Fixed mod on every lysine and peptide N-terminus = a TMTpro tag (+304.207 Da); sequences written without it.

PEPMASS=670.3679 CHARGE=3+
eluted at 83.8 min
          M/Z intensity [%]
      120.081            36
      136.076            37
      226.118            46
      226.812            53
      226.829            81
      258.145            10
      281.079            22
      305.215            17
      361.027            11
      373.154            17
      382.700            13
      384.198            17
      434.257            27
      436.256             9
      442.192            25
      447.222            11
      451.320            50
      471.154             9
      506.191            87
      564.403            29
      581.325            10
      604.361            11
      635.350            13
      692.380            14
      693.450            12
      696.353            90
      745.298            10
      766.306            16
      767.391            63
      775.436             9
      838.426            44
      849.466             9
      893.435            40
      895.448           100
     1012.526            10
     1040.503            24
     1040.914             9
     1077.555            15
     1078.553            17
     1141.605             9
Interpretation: AMQEEFYLELK
Conf.: 99%
Error: -0.9 ppm | Cleavages seen: 6 of 10 | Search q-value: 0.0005 | Residues the ladder does not order: A1-Q3, Y7-L8
Peaks accounted for:
120.081 → F immonium
136.076 → Y immonium
305.215 → whole tag
451.320 → y1+
564.403 → y2+
635.350 → b3+
693.450 → y3+
893.435 → b5+
1040.503 → b6+

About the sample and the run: Proteins were cut into peptides with trypsin. Acquisition instrument: Orbitrap Fusion Lumos.